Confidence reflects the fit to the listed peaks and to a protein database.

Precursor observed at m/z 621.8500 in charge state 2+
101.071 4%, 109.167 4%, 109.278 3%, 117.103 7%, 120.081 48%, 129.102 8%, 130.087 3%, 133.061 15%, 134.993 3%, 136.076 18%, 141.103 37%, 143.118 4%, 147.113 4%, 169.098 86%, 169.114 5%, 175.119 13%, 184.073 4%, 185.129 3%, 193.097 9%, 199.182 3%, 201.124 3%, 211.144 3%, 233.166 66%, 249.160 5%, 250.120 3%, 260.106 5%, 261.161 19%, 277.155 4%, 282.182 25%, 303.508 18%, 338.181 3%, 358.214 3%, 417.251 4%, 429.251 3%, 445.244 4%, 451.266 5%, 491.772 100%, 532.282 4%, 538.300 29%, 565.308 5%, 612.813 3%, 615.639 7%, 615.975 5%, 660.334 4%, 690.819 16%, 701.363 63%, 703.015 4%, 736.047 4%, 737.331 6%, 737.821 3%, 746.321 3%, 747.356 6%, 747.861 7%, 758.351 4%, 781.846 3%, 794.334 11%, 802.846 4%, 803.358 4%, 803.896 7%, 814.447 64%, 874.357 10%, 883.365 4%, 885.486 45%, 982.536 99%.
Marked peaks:
175.119 y(1) +R
338.181 y(2) +Y
451.266 y(3) +L
538.300 y(4) +S
701.363 y(5) +Y
814.447 y(6) +L
885.486 y(7) +A
982.536 y(8) +P
491.772 y(8)(2+)
565.308 y(9)(2+) +F
261.161 b(2) +LF
358.214 b(3) +P
429.251 b(4) +A
233.166 a(2)
141.103 PA-28 internal
169.098 PA internal
185.129 AL internal
201.124 SL internal
249.160 LY-28 internal
277.155 LY internal
282.182 PAL internal
445.244 PALY internal
532.282 PALYS internal
120.081 immonium F
136.076 immonium Y
ID: LFPALYSLYR (high)
Chemical formula: C62H91N13O14; Error: +3.7 ppm; Intensity explained: 77%; Cleavages seen: 9 of 9; Observed mass: 1241.685 Da

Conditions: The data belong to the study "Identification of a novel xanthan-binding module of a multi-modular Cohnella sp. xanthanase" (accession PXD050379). The sample was sourced from Cohnella sp. The sample: strain: 56 VKM B-36720; genome: JAZDQE000000000; material: culture supernatant (secretome); extract: in-gel tryptic digest. Digested with trypsin. The instrument was Q Exactive HF, and the fragmentation method was HCD.